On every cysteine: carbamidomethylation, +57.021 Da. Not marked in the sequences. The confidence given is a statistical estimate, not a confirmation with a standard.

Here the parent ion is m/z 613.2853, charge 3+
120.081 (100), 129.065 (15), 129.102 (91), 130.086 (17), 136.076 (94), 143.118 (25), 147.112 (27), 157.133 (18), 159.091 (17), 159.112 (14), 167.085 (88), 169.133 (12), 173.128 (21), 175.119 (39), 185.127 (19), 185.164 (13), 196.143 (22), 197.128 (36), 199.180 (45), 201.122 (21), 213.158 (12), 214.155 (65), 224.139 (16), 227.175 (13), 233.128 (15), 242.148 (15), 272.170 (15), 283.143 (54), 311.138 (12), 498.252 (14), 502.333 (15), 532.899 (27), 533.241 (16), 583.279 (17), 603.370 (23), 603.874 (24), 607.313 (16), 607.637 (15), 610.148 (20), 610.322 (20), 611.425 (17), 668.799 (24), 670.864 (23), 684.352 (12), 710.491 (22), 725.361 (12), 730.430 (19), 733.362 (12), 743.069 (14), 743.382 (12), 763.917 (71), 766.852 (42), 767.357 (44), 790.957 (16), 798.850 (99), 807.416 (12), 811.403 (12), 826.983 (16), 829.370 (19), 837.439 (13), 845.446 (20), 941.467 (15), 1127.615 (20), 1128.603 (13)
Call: QIPYTM(+15.99)MKFACFER, probability 45%; or QIPYTMM(+15.99)KFACFER, probability 40%
Protein's organism: Homo sapiens
Observed mass: 1836.834 Da
Assignments for the first candidate: 120.081: immonium F | 136.076: immonium Y | 175.119: y1 | 214.155: a2 | 224.139: b2-H2O | 242.148: b2 | 668.799: y10(2+) | 766.852: y12-CH4SO(2+) | 767.357: y12-CH4SO(2+) isotope | 798.850: y12(2+) | 829.370: y6

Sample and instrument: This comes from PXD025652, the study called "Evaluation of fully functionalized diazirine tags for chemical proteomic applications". The sample was sourced from Homo sapiens. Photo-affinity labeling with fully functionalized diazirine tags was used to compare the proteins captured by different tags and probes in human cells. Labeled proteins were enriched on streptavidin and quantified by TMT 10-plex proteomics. The peptides come from proteins digested with trypsin. The spectra come from Orbitrap Fusion Lumos, and fragmentation was by HCD.